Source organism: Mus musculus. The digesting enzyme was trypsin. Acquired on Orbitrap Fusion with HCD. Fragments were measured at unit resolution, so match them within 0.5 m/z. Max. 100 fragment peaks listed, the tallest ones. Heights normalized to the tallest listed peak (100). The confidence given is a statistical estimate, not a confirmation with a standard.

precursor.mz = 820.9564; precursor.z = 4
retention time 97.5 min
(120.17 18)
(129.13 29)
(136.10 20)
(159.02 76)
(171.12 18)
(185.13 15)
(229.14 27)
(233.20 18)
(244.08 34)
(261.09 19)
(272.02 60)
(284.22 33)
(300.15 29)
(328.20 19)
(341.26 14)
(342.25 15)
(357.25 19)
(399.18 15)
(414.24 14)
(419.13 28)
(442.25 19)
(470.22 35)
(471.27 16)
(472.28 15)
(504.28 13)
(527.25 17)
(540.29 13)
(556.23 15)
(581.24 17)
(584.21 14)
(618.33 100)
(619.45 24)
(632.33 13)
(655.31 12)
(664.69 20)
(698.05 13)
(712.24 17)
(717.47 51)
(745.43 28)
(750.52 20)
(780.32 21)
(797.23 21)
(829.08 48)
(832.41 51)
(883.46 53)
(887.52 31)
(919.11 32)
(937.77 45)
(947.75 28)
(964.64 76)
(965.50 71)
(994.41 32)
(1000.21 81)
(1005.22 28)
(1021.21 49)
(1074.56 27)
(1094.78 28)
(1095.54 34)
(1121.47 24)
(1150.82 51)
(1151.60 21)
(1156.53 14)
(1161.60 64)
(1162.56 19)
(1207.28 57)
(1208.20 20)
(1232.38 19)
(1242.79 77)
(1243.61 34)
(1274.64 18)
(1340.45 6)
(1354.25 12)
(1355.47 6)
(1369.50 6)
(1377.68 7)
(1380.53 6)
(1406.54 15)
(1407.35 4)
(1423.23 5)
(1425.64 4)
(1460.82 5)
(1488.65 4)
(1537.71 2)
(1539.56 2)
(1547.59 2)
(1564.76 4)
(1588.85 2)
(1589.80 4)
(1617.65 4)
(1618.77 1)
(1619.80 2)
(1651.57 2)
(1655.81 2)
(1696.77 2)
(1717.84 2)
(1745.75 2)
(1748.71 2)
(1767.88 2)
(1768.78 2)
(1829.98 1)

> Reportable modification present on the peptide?
No modification to report.

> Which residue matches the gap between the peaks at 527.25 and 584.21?
Gap of 56.96 observed, consistent with residue mass 57.02 for glycine (G).

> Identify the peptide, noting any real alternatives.
LGIWGGNVALDNLQIKENALSELDVPFKVK
How sure: firm, 99%
Alternative assignments: n/a

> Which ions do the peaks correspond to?
261.09 y4++ | 618.33 y5+ | 717.47 y6+ | 832.41 y7+ | 1074.56 y9+ | 1161.60 y10+ | 581.24 y10++ | 1274.64 y11+ | 1588.85 y14+ | 1829.98 y16+ | 1150.82 y20++ | 1207.28 y21++ | 1242.79 y22++ | 829.08 y22+++ | 1377.68 y25++ | 919.11 y25+++ | 1406.54 y26++ | 937.77 y26+++ | 1000.21 y27+++ | 171.12 b2+ | 284.22 b3+ | 470.22 b4+ | 527.25 b5+ | 584.21 b6+ | 399.18 b8++ | 1564.76 b15+ | 1380.53 b26++ | 129.13 y1-H2O+ | 229.14 y2-NH3+ | 357.25 y3-NH3+ | 504.28 y4-NH3+ | 780.32 b8-NH3+ | 442.25 a4+ | 556.23 a6+ | 1095.54 b21-H2O++ or b21-NH3++ | 120.17 immonium F | 159.02 immonium W | 619.45 y5+ isotope | 1162.56 y10+ isotope

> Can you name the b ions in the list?
b2, b3, b4, b5, b6, b8, b15 and b26.